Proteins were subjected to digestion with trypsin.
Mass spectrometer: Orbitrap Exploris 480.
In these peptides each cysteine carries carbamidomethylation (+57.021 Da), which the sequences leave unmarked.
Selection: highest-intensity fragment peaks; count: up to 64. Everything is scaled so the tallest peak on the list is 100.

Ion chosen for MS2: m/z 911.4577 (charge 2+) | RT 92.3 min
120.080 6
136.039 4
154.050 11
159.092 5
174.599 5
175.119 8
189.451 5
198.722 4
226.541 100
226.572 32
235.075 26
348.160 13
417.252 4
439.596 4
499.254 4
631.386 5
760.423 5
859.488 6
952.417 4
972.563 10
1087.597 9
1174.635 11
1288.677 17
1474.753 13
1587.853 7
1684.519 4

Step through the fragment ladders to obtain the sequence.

A precursor at m/z 911.4577 with charge 2+ means a neutral mass of 1820.901 Da.

The y-ion series, read from the C-terminus, with a start of 19.018 (water plus a proton):
y1 175.119: +156.101 = R
y3 417.252: +242.133 = a mass that would fit E + L/I, or K + N
y5 631.386: +214.134 = a mass that would fit L/I + T
y6 760.423: +129.037 = E
y7 859.488: +99.065 = V
y8 972.563: +113.075 = L/I
y9 1087.597: +115.034 = D
y10 1174.635: +87.038 = S
y11 1288.677: +114.042 = N
y12 1474.753: +186.076 = W
y13 1587.853: +113.100 = L/I
Going from the last y ion to the whole peptide (MH+): 234.06 = a mass that would fit M(+15.99) + S

b series, reading in from the N-terminus, initial value a proton (1.007):
b2 235.075: +234.068 = a mass that would fit M(+15.99) + S
b3 348.160: +113.085 = L/I

From these steps alone: [234.068 Da]LWNSDLVE[214.134 Da][242.133 Da]R. I and L are not distinguished.

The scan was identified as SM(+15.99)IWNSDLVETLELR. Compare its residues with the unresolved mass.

Gap 234.068 -> SM(+15.99) (234.067)
Gap 214.134 -> TL (214.132)
Gap 242.133 -> EL (242.127)
Its calculated mass is 1820.898 Da, and the precursor gives 1820.901.

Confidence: firm, 99%
Ion assignments:
mz,ion
159.092,imm W
175.119,y1
235.075,b2
348.160,b3
417.252,y3
631.386,y5
760.423,y6
859.488,y7
972.563,y8
1087.597,y9
1174.635,y10
1288.677,y11
1474.753,y12
1587.853,y13